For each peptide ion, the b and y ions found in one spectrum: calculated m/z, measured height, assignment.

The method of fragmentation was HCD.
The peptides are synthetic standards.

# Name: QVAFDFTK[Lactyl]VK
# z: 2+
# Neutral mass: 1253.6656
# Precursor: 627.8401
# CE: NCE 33
# MZ	Rel. Int.	ion
147.113	333	y1
228.134	237	b2
246.181	152	y2
299.171	113	b3
446.297	259	y3
478.758	25	y7²⁺
547.345	295	y4
561.267	19	b5
694.413	537	y5
809.440	825	y6
956.509	430	y7
1027.546	999	y8
1126.614	71	y9
$$$$

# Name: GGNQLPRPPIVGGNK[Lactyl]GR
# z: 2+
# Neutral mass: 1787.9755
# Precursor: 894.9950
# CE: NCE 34
# MZ	Rel. Int.	ion
175.119	335	y1
229.093	117	b3
232.140	40	y2
357.152	294	b4
470.236	167	b5
533.804	238	y10²⁺
660.381	200	y12²⁺
716.923	122	y13²⁺
723.390	502	b7
759.411	79	y7
969.548	62	y9
1030.579	72	b10
1066.600	999	y10
1129.648	150	b11
1186.669	90	b12
1243.691	52	b13
1357.734	139	b14
1614.871	165	b16
$$$$

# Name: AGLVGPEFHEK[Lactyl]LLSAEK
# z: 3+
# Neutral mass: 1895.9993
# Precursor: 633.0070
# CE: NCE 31
# MZ	Rel. Int.	ion
129.066	54	b2
147.113	297	y1
242.150	865	b3
274.158	20	y5²⁺
276.155	105	y2
330.700	6	y6²⁺
341.218	93	b4
347.193	85	y3
398.240	54	b5
430.758	6	y7²⁺
434.225	216	y4
547.309	77	y5
563.809	112	y9²⁺
619.314	65	b11²⁺
637.343	122	y10²⁺
660.393	105	y6
675.856	10	b12²⁺
701.864	57	y11²⁺
750.391	388	y12²⁺
771.404	19	b8
775.914	6	b14²⁺
778.901	999	y13²⁺
811.433	19	b15²⁺
828.436	461	y14²⁺
860.509	85	y7
884.978	13	y15²⁺
913.488	20	y16²⁺
989.551	138	y8
1037.505	9	b10
1126.610	167	y9
1273.679	39	y10
1402.721	8	y11
1499.774	5	y12
$$$$

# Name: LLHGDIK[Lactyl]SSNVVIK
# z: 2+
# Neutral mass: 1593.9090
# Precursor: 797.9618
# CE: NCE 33
# MZ	Rel. Int.	ion
147.113	422	y1
260.197	356	y2
359.265	203	y3
364.234	495	b3
421.256	51	b4
425.245	108	b7²⁺
468.761	86	b8²⁺
536.283	216	b5
569.299	146	b10²⁺
618.833	251	b11²⁺
649.367	189	b6
659.409	61	y6
684.878	999	y12²⁺
741.420	151	y13²⁺
746.441	248	y7
849.483	179	b7
946.557	315	y8
1059.641	140	y9
1137.590	284	b10
1174.668	120	y10
1231.689	613	y11
1236.658	321	b11
1335.727	166	b12
1368.748	104	y12
$$$$

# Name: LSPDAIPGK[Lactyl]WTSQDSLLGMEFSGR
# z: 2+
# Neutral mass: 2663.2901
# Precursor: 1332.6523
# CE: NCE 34
# MZ	Rel. Int.	ion
175.119	236	y1
201.123	95	b2
232.140	110	y2
298.176	77	b3
319.172	205	y3
413.203	107	b4
466.241	572	y4
484.240	859	b5
595.283	382	y5
597.324	176	b6
726.324	88	y6
783.345	736	y7
896.429	366	y8
1009.514	169	y9
1035.514	238	b19²⁺
1096.546	999	y10
1211.573	299	y11
1339.631	181	y12
1426.663	430	y13
1527.711	430	y14
1713.790	246	y15
$$$$